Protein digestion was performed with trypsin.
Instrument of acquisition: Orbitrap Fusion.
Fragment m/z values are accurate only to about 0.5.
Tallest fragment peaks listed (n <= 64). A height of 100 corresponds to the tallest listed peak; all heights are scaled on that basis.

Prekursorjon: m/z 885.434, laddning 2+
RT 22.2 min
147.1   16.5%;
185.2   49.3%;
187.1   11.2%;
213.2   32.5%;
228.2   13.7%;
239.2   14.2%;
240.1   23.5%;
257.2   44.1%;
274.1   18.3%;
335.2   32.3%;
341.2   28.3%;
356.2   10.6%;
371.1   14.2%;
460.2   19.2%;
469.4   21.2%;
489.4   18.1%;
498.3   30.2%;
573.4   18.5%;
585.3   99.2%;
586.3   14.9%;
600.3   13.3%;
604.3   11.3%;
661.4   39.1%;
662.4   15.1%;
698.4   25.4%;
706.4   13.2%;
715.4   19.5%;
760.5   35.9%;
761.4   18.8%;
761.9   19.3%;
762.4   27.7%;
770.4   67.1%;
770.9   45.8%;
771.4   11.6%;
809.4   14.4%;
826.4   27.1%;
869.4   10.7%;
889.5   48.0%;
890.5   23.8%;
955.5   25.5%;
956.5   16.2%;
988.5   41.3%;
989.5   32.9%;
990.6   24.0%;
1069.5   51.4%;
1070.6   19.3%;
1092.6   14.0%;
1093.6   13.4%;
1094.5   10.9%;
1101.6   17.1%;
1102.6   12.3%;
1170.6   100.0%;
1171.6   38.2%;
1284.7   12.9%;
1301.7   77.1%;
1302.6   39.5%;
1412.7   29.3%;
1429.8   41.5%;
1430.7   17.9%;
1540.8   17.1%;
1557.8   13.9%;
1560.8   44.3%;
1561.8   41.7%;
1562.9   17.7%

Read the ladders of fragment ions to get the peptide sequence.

Charge 2+ and m/z 885.434 put the neutral mass of the precursor at 1768.853 Da.

y series, C-terminal residue first, counted from water plus a proton (19.018):
y1 147.1: +128.1 = K/Q
y3 335.2: +188.1 = maybe G + M, or S + T; order not shown
y4 498.3: +163.1 = Y
y5 585.3: +87.0 = S
y6 698.4: +113.1 = L/I
y7 826.4: +128.0 = K/Q
y8 955.5: +129.1 = E
y9 1069.5: +114.0 = N
y10 1170.6: +101.1 = T
y11 1301.7: +131.1 = M
y12 1429.8: +128.1 = K/Q
y13 1557.8: +128.0 = K/Q
Interval from the last y ion to the full peptide (MH+): 212.1 = maybe D + P, or L/I + V; order not shown

b ladder, read from the N-terminal end, beginning with a proton (1.007):
b2 213.2: +212.2 = maybe D + P, or L/I + V; order not shown
b3 341.2: +128.0 = K/Q
b4 469.4: +128.2 = K/Q
b5 600.3: +130.9 = M

Together the steps give <212.2>(K/Q)(K/Q)MTNE(K/Q)LSY<188.1>(K/Q), with each open stretch written as its mass. L stands for leucine or isoleucine, which have the same mass.

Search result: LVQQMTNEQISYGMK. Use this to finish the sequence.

212.2: LV, 212.152 by calculation
188.1: GM, 188.062 by calculation
Whole peptide: calculated 1768.849 Da, measured 1768.853.

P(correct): 99%
Fragment annotation: y(1) at 147.1, a(2) at 185.2, b(2) at 213.2, y(3) at 335.2, b(3) at 341.2, b(4) at 469.4, y(4) at 498.3, y(5) at 585.3, y(5) iso1 at 586.3, b(5) at 600.3, y(6) at 698.4, y(12)-H2O++ at 706.4, y(12)++ at 715.4, y(7)-NH3 at 809.4, y(7) at 826.4, y(8) at 955.5, y(8) iso1 at 956.5, y(9) at 1069.5, y(9) iso1 at 1070.6, y(10) at 1170.6, y(10) iso1 at 1171.6, y(11)-NH3 at 1284.7, y(11) at 1301.7, y(11) iso1 at 1302.6, y(12)-NH3 at 1412.7, y(12) at 1429.8, y(12) iso1 at 1430.7, y(13)-NH3 at 1540.8, y(13) at 1557.8